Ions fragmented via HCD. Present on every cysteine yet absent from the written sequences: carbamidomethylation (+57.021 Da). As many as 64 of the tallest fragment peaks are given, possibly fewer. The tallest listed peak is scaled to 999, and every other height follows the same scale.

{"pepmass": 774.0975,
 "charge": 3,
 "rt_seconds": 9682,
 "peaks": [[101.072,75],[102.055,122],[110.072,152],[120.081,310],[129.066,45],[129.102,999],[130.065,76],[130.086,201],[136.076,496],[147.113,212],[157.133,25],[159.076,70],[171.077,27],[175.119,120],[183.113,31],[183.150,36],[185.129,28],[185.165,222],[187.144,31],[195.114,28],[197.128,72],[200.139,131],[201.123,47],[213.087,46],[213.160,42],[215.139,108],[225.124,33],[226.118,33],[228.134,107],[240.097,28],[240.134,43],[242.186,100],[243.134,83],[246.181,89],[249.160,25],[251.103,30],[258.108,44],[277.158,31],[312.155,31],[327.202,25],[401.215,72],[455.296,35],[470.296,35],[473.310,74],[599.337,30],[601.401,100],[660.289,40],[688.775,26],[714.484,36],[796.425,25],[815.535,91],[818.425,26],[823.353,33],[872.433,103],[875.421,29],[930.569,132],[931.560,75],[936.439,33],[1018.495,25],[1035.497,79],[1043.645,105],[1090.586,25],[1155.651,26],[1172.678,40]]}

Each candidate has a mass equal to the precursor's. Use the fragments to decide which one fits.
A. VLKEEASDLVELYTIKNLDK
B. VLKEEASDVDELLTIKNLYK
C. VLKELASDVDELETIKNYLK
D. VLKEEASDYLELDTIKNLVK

D
The number of matched b and y ions is 5 for A, 5 for B, 3 for C and 14 for D.

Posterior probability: 99%
Fragment assignments: 129.102 (y1-18), 136.076 (imm Y), 185.165 (a2), 147.113 (y1), 130.086 (y1-17), 930.569 (y8), 102.055 (imm E), 1043.645 (y9), 872.433 (b8), 601.401 (y5), 815.535 (y7), 246.181 (y2), 1035.497 (b9), 473.310 (y4), 213.160 (b2), 1172.678 (y10), 714.484 (y6), 455.296 (y4-18), 470.296 (b4), 599.337 (b5), 1155.651 (y10-17), 327.202 (NLV internal)